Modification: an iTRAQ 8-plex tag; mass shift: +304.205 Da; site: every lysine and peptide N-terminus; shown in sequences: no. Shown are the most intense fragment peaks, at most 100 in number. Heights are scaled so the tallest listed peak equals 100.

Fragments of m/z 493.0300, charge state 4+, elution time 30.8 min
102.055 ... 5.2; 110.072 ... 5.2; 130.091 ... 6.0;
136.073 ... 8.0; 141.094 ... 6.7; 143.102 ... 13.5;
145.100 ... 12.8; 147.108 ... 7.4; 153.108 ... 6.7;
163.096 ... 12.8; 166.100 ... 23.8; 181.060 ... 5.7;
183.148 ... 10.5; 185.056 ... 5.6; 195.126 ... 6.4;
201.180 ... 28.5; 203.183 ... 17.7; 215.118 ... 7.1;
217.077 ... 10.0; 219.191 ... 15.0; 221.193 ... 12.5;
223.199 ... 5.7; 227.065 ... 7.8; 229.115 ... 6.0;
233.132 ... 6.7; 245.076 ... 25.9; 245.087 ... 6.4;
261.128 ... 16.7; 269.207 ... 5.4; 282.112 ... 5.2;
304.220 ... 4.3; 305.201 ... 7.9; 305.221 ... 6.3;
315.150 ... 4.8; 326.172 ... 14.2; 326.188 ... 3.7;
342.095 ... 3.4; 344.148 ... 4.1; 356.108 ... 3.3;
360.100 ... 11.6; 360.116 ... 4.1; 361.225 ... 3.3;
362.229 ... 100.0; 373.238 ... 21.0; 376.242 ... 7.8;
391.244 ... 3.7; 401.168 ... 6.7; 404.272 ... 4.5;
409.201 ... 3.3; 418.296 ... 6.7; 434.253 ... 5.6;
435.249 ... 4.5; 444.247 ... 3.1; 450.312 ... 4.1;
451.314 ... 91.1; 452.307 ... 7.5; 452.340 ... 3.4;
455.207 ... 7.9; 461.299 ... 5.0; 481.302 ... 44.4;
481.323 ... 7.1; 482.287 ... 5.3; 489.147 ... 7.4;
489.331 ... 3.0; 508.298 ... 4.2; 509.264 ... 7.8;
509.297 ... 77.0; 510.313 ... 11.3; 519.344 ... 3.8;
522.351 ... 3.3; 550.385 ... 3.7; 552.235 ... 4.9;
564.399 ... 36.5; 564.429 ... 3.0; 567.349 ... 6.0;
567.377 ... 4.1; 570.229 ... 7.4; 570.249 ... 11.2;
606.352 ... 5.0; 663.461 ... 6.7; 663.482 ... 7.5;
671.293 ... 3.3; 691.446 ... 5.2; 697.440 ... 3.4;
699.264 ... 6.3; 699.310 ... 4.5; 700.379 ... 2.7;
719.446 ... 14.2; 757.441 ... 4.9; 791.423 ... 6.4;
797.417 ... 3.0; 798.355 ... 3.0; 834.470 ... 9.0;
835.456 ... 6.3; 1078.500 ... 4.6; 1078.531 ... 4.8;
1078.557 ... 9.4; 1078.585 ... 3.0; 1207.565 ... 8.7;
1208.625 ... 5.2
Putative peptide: GFPIDEDEVVIK
How sure: 99%
Theoretical neutral mass: 1968.1029 Da; Precursor error: -6.1 ppm; Backbone bonds with an ion: 10 of 11; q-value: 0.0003; Precursor neutral mass: 1968.091 Da; Order taken from the database: E6-D7
Fragment ions: 451.314 [y1], 564.399 [y2], 663.461 [y3], 362.229 [b1], 509.297 [b2], 606.352 [b3], 719.446 [b4], 834.470 [b5], 1078.531 [b7], 1207.565 [b8], 481.302 [a2], 360.100 [internal DED], 455.207 [internal PIDE], 489.147 [internal DEDE], 102.055 [imm E]

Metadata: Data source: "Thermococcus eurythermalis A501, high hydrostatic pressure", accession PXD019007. Derived from Thermococcus eurythermalis. The sample: strain: A501; material: cells; medium: Thermococcales rich medium; genome: CP008887-CP008888. Digested with trypsin. Which instrument? TripleTOF 5600.